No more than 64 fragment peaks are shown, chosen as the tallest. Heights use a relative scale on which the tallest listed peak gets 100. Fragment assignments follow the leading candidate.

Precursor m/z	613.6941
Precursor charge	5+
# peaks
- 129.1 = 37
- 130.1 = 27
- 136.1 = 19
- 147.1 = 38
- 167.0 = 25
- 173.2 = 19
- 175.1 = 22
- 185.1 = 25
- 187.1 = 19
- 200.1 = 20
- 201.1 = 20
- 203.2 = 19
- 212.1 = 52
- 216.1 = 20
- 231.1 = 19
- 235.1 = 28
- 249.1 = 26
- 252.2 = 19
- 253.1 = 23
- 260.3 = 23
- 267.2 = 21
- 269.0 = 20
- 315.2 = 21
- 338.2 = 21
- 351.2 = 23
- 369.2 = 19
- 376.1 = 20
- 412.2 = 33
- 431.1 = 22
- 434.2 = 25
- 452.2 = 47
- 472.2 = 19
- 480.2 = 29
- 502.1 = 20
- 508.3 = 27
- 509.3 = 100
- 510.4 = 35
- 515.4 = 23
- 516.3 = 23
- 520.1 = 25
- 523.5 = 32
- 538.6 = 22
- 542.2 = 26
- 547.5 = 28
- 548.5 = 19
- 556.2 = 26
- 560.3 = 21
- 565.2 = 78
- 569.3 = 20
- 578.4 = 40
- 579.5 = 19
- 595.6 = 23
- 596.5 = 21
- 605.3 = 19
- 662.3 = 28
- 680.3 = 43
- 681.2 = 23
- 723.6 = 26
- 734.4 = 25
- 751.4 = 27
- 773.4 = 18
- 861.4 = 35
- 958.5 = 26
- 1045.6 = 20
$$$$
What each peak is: 147.1 is y1 | 315.2 is y3 | 412.2 is y4 | 509.3 is y5 | 861.4 is y8 | 958.5 is y9 | 1045.6 is y10 | 523.5 is y10++ | 267.2 is b2 | 338.2 is b3 | 452.2 is b4 | 565.2 is b5 | 680.3 is b6 | 751.4 is b7 | 376.1 is b7++ | 129.1 is y1-H2O | 200.1 is y2-H2O | 578.4 is y6-H3PO4 | 249.1 is b2-H2O | 434.2 is b4-H2O | 662.3 is b6-H2O | 510.4 is y5 isotope | 579.5 is y6-H3PO4 isotope | 681.2 is b6 isotope
Putative IDs: {"EHANIDAQSGSQAPNPSTTISPGKS(+79.97)PPPAK": "70%", "EHANIDAQSGSQAPNPSTTIS(+79.97)PGKSPPPAK": "25%"}
The fragments leave the site open.
Source protein: NAD-dependent protein deacetylase sirtuin-2 (Sirt2, Q8VDQ8) | Residues: 348-377 | Species: Mus musculus | Neutral mass: 3063.434 Da

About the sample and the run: Sample source (organism): Mus musculus. Which instrument? Orbitrap Fusion Lumos. Fragment m/z values are accurate only to about 0.5.